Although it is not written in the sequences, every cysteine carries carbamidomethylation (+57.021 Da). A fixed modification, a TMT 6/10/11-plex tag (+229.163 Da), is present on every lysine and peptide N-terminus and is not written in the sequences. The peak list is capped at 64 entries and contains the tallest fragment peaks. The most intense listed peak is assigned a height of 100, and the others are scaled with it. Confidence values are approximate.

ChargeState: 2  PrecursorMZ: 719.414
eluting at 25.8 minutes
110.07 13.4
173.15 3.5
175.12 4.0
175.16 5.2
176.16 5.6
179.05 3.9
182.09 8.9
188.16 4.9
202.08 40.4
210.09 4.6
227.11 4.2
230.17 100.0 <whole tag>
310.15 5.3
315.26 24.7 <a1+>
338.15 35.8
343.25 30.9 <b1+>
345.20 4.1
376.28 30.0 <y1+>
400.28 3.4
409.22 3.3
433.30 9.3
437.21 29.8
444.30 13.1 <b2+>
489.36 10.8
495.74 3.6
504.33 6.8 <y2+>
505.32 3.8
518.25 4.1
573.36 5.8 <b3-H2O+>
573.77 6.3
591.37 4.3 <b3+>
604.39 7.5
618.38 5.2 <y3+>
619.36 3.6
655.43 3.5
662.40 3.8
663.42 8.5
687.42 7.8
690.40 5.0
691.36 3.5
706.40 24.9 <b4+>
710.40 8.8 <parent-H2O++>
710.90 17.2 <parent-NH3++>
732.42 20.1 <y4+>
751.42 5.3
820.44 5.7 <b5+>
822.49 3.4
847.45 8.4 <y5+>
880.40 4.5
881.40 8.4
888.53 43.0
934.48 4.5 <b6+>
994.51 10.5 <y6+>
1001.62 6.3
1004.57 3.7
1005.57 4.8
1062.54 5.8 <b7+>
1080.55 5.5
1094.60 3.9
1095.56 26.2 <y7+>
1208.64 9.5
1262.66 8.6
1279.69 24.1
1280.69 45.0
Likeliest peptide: ITFDNNQK [90%]
Modified residues: only the fixed ones
Molecular formula: C58[13C]8H106N14[15N]2O19
Calculated mass: 1436.8029 Da
Explained intensity: 45%
Cleavages seen: 7 of 7
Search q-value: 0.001
Precursor neutral mass: 1436.813 Da
Cleavage: one end was not made by the enzyme
Order not shown by the fragments: none

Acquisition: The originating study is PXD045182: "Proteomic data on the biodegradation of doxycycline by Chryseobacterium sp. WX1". Source organism: Chryseobacterium sp. P567. Sample details: strain: WX1; material: cells; time: 24 h; medium: doxycycline degradation medium. Protease used: trypsin. Instrument: Orbitrap Exploris 480 (fragmentation by HCD).